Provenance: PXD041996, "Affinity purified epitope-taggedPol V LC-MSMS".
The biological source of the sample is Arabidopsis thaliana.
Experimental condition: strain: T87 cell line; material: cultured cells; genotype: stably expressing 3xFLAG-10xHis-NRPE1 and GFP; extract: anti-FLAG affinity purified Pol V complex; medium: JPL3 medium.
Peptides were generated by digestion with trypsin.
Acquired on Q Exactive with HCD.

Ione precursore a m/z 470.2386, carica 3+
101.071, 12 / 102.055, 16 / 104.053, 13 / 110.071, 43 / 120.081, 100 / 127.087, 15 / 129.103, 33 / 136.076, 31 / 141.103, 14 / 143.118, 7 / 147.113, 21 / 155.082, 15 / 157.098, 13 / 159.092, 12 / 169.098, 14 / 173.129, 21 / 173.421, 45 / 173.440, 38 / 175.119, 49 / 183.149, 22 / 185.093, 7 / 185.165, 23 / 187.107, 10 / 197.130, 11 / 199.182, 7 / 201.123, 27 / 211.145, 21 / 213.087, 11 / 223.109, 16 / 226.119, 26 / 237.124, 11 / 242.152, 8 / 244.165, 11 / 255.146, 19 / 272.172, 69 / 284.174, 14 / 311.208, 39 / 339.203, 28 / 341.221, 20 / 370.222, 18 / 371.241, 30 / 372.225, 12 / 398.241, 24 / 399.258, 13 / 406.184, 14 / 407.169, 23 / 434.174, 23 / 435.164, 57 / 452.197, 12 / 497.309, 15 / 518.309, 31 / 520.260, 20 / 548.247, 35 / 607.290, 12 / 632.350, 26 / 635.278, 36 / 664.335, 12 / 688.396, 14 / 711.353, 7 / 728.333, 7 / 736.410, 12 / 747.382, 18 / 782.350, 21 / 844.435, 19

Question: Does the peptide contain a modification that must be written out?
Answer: Modifications to report: none.

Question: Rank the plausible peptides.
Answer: QDAHIPDNFVPR, probability 99%

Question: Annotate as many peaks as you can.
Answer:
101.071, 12 a1 / 102.055, 16 ? / 104.053, 13 ? / 110.071, 43 immonium H / 120.081, 100 immonium F / 127.087, 15 ? / 129.103, 33 ? / 136.076, 31 ? / 141.103, 14 ? / 143.118, 7 ? / 147.113, 21 ? / 155.082, 15 ? / 157.098, 13 ? / 159.092, 12 ? / 169.098, 14 ? / 173.129, 21 ? / 173.421, 45 ? / 173.440, 38 ? / 175.119, 49 y1 / 183.149, 22 ? / 185.093, 7 ? / 185.165, 23 ? / 187.107, 10 ? / 197.130, 11 ? / 199.182, 7 ? / 201.123, 27 ? / 211.145, 21 ? / 213.087, 11 ? / 223.109, 16 ? / 226.119, 26 ? / 237.124, 11 ? / 242.152, 8 ? / 244.165, 11 ? / 255.146, 19 y2-17 / 272.172, 69 y2 / 284.174, 14 ? / 311.208, 39 ? / 339.203, 28 ? / 341.221, 20 ? / 370.222, 18 ? / 371.241, 30 y3 / 372.225, 12 ? / 398.241, 24 ? / 399.258, 13 ? / 406.184, 14 ? / 407.169, 23 ? / 434.174, 23 b4-18 / 435.164, 57 b4-17 / 452.197, 12 ? / 497.309, 15 ? / 518.309, 31 y4 / 520.260, 20 ? / 548.247, 35 b5-17 / 607.290, 12 ? / 632.350, 26 y5 / 635.278, 36 ? / 664.335, 12 ? / 688.396, 14 ? / 711.353, 7 ? / 728.333, 7 ? / 736.410, 12 ? / 747.382, 18 y6 / 782.350, 21 ? / 844.435, 19 y7

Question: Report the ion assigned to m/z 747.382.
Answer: The signal at m/z 747.382 corresponds to y6, namely the last 6 residues (DNFVPR), charge 1+.

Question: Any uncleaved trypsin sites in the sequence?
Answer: No, none.